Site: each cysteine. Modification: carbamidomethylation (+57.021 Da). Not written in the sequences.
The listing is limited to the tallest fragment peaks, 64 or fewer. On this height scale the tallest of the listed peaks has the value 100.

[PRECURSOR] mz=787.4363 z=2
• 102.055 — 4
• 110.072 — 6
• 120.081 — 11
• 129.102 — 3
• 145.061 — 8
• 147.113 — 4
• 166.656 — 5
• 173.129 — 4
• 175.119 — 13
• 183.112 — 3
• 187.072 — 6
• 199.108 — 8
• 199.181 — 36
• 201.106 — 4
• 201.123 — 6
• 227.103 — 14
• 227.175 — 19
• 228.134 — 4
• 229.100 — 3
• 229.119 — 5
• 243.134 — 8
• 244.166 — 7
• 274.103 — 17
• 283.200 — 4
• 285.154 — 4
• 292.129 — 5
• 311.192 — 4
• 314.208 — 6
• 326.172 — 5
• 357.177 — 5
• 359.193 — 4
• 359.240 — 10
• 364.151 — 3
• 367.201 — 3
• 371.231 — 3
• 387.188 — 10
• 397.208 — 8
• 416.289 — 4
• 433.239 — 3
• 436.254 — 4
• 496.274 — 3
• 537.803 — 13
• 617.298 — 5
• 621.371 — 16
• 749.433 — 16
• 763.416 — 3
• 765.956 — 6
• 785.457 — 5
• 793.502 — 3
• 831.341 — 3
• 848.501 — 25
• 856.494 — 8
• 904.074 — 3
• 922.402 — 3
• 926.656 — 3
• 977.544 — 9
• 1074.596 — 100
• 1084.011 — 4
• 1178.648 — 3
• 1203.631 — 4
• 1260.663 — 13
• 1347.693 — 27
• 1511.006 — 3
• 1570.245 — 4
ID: LLSGEPEVQYVALR
ID confidence: secure, 99%
Other candidates: none
Modifications: none
Formula: C71H116N18O22
Calculated monoisotopic mass: 1572.8512 Da
Bonds covered: 10 of 13
From protein: AP-2 complex subunit beta (AP2B1, P63010)
Residues: 291-304
Protein's organism: Homo sapiens
Measured neutral mass: 1572.858 Da
Order not shown by the fragments: Y10-V11, A12-L13
Fragment matches: 102.055 Imm-E | 145.061 int SG | 173.129 int LS-CO | 175.119 y1 | 183.112 int LS-H2O | 187.072 int GE | 199.108 int EP-CO | 199.181 a2 | 201.123 int LS | 227.103 int EP | 227.175 b2 | 228.134 int VQ | 229.119 int EV | 274.103 int SGE | 292.129 int QY | 314.208 b3 | 326.172 int PEV | 357.177 int EVQ | 359.240 y3 | 371.231 b4 | 387.188 int LSGE | 537.803 y9(2+) | 617.298 int PEVQY | 621.371 y5 | 749.433 y6 | 848.501 y7 | 977.544 y8 | 1074.596 y9 | 1203.631 y10 | 1260.663 y11 | 1347.693 y12

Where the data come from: The specimen is from Homo sapiens. Experimental condition: clinical group: histologically normal; time: adult; material: kidney; extract: basic reversed-phase peptide fractionation; method: basic reversed-phase fractionation, LTQ Orbitrap Velos; fraction: 18. The peptide ions were fragmented by HCD.